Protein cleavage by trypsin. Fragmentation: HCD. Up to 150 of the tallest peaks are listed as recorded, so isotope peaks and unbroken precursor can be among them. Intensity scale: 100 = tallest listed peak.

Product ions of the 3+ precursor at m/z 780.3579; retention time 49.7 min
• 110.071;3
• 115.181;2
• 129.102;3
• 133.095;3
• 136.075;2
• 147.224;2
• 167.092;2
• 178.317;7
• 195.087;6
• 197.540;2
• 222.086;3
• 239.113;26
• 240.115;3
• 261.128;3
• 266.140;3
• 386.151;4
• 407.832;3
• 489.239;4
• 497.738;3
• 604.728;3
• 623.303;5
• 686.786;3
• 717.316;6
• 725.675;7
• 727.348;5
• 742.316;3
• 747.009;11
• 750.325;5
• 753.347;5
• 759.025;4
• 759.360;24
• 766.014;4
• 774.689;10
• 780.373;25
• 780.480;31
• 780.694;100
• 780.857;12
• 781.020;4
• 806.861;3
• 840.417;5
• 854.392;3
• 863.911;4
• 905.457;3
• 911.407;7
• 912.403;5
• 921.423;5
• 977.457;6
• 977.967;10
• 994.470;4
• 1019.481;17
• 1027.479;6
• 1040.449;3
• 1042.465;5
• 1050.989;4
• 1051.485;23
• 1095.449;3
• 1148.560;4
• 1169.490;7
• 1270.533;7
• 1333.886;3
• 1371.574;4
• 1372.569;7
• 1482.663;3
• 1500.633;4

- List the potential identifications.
  - THM[Oxidation]LDLIQTTEEGHYESYR (prob. 0.99)

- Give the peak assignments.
  110.07 H immonium | 136.08 Y immonium | 239.11 b2 | 240.12 b2 isotope | 386.15 b3 | 489.24 internal-M[Oxidation]LDL | 717.32 y5 | 727.35 b6 | 750.33 y12++ | 759.03 precursor-CH4SO+++ | 774.69 precursor-NH3+++ | 806.86 y13++ | 840.42 b7 | 854.39 y6 | 911.41 y7 | 912.40 y7 isotope | 977.46 y16++ | 977.97 y16++ isotope | 1040.45 y8 | 1042.47 y17-NH3++ | 1050.99 y17++ | 1169.49 y9 | 1270.53 y10 | 1371.57 y11

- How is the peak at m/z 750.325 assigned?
  Assignment for m/z 750.325: y12++, i.e. the last 12 residues (QTTEEGHYESYR), charge 2+.

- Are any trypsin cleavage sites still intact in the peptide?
  None present.

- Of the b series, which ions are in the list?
  b2, b3, b6 and b7.